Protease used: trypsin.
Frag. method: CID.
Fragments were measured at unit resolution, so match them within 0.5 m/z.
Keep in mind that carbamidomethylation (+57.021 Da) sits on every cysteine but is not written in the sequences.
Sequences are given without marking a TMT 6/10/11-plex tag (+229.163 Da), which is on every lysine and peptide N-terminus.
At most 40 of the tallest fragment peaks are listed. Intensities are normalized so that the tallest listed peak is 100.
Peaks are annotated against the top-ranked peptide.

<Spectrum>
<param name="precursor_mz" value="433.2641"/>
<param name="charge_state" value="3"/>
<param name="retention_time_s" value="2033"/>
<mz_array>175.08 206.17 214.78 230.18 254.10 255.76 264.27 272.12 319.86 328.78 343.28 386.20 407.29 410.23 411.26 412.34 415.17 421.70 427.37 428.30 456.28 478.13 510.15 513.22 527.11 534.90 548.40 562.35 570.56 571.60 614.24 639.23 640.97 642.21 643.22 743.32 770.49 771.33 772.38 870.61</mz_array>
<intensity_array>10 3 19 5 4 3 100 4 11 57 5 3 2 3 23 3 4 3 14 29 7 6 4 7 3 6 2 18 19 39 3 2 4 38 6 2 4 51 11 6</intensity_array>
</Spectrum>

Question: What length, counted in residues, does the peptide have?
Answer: The peptide has 9 residues.

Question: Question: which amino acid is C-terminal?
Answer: Arginine (R)

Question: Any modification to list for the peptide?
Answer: Negative.

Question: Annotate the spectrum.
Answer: {"y1": 175.08, "y3++": 214.78, "y4++": 264.27, "y5-H2O++": 319.86, "y5++": 328.78, "b1": 343.28, "b5++": 386.20, "y3-H2O": 410.23, "y3-NH3": 411.26, "y3-NH3 isotope": 412.34, "y7++": 421.70, "y3 or a2": 428.30, "b2": 456.28, "b3": 513.22, "b8++": 562.35, "b4": 642.21, "b4 isotope": 643.22, "b5": 771.33, "b5 isotope": 772.38, "b6": 870.61}

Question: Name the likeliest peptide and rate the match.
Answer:
- LLGEEVPRR (prob. 99%)

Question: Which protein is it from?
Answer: NAD(+) hydrolase SARM1 (Sarm1, Q6PDS3), residues 396 to 404.